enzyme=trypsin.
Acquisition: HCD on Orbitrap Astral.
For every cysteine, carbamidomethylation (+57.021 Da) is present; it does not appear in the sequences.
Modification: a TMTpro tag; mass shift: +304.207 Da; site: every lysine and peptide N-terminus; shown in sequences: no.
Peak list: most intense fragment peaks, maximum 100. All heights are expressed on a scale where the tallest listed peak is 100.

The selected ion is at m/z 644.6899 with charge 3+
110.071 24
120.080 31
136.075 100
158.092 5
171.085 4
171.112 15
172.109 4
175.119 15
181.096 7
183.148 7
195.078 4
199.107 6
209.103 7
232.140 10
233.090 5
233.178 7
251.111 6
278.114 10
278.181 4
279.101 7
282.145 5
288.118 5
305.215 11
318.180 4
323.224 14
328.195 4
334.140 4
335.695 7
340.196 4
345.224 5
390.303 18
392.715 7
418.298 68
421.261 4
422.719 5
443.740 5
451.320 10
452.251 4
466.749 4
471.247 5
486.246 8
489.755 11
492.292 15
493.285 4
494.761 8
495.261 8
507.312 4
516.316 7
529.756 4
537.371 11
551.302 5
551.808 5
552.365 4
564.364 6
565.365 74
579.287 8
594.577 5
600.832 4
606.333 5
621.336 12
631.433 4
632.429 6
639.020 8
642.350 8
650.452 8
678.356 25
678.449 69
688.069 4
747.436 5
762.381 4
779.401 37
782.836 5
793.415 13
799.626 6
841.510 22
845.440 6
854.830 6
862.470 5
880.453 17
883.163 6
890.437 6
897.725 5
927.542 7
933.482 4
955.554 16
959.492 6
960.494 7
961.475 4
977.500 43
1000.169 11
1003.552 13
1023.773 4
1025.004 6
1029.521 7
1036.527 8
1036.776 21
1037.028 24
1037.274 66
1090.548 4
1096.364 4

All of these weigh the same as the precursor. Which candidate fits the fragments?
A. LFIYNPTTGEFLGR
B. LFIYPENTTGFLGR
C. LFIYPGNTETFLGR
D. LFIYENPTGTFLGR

Which one? A, LFIYNPTTGEFLGR.

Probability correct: 0.99
Explained peaks: imm(F) at 120.080, imm(Y) at 136.075, y1-NH3 at 158.092, internal LG at 171.112, y1 at 175.119, internal PT-H2O at 181.096, internal PT at 199.107, y2 at 232.140, internal YN at 278.114, internal TGE at 288.118, intact tag at 305.215, internal FLG at 318.180, y3-NH3 at 328.195, internal GEF at 334.140, y3 at 345.224, a1 at 390.303, b1 at 418.298, y4 at 492.292, a2 at 537.371, b2 at 565.365, y5 at 621.336, parent-NH3+++ at 639.020, a3 at 650.452, y6 at 678.356, b3 at 678.449, y7-NH3 at 762.381, y7 at 779.401, b4 at 841.510, y8 at 880.453, b5 at 955.554, y9-H2O at 959.492, y9-H2O iso1 at 960.494, y9 at 977.500